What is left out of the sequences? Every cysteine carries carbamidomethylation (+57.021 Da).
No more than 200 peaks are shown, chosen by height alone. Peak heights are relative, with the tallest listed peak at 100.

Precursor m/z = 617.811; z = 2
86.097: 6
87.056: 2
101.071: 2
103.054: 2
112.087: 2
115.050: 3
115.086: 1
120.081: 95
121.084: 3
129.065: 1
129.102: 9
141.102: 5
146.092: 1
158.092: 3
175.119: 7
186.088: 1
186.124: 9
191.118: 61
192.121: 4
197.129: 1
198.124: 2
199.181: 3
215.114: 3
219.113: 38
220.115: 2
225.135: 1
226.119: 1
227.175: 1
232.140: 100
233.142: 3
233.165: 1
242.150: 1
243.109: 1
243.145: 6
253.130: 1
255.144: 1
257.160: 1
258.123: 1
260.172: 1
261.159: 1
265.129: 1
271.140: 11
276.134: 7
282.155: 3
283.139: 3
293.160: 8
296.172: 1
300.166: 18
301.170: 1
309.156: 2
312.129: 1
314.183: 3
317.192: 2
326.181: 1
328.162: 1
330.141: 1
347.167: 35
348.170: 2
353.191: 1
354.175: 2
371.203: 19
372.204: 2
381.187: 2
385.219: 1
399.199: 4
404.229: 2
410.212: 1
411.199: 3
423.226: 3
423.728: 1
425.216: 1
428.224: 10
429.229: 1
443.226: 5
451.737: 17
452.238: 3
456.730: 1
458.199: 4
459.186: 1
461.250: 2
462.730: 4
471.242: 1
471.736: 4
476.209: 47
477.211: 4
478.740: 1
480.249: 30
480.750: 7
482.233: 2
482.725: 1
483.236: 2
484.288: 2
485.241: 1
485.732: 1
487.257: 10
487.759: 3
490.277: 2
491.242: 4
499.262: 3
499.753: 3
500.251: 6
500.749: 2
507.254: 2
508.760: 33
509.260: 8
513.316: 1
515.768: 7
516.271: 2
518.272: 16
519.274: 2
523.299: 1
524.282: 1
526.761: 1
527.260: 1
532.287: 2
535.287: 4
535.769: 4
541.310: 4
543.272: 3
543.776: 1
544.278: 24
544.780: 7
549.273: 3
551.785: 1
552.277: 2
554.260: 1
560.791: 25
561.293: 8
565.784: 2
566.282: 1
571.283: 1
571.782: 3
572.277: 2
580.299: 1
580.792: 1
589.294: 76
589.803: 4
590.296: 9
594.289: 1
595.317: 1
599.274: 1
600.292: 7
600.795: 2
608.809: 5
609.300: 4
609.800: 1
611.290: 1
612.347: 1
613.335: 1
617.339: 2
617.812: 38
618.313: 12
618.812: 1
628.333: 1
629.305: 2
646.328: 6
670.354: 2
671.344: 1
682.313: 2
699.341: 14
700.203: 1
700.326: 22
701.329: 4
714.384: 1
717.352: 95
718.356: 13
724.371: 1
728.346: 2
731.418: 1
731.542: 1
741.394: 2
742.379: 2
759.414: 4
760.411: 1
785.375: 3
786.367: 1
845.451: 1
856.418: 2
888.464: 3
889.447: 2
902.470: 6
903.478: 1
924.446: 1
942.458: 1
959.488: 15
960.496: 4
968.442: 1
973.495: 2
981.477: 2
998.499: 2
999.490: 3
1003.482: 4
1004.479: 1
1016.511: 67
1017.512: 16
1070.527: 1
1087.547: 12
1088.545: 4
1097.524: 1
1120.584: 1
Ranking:
#1 FAGK[GG]QLEDGR	secure, 99%
Mods: a diglycine remnant of ubiquitin on K4
Intensity explained: 79%
Cleavage: one end was not made by the enzyme
Stretches of unproven order: none
Marked peaks:
  232.140 y2
  717.352 y6
  120.081 imm(F)
  589.294 y5
  1016.511 y8
  191.118 a2
  476.209 y4
  617.812 parent^2+
  219.113 b2
  347.167 y3
  508.760 y8^2+
  480.249 y7^2+
  544.278 y9^2+
  700.326 y6-NH3
  371.203 b6-H2O^2+
  300.166 int(GK[GG])
  518.272 b4
  1017.512 y8 isotope
  959.488 y7
  699.341 y6-H2O
  718.356 y6 isotope
  1087.547 y9
  618.313 parent^2+ isotope
  428.224 int(GK[GG]Q)
  590.296 y5 isotope
  509.260 y8^2+ isotope
  175.119 y1
  276.134 b3
  480.750 y7^2+ isotope
  544.780 y9^2+ isotope
  500.251 y8-NH3^2+
  646.328 b5
  86.097 imm(L/I)
  608.809 parent-H2O^2+
  471.736 y7-NH3^2+
  701.329 y6-NH3 isotope
  541.310 int(GK[GG]QL)
  759.414 b6
  458.199 y4-H2O
  1003.482 b8
  477.211 y4 isotope
  609.300 parent-NH3^2+
  960.496 y7 isotope
  192.121 a2 isotope
  535.769 y9-NH3^2+
  1088.545 y9 isotope
  233.142 y2 isotope
  999.490 y8-NH3
  158.092 y1-NH3
  121.084 imm(F) isotope
  215.114 y2-NH3
  499.753 y8-H2O^2+
  499.262 int(AGK[GG]Q)
  888.464 b7
  484.288 int(K[GG]QL)
  519.274 b4 isotope
  348.170 y3 isotope
  490.277 a4
  220.115 b2 isotope
  112.087 imm(R-NH3)
  500.749 y8-NH3^2+ isotope
  998.499 y8-H2O
  629.305 b5-NH3
  101.071 imm(Q)
  571.283 y5-H2O
  471.242 y7-H2O^2+
  609.800 parent-NH3^2+ isotope
  242.150 int(QL)
  330.141 y3-NH3
  618.812 parent^2+ 2nd isotope
  301.170 int(GK[GG]) isotope
  429.229 int(GK[GG]Q) isotope
  129.065 int(AG)
  760.411 b6 isotope
  1004.479 b8 isotope
  731.418 a6
  1070.527 y9-NH3
  942.458 y7-NH3
  258.123 b3-H2O
  459.186 y4-NH3

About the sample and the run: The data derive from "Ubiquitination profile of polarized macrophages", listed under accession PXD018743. Material from Mus musculus was analysed. Experimental condition: material: macrophages; treatment: interleukin-4; extract: K-ε-GG ubiquitin remnant peptide enrichment. The proteins underwent trypsin digestion. Instrument used: Q Exactive. Fragmentation used: HCD.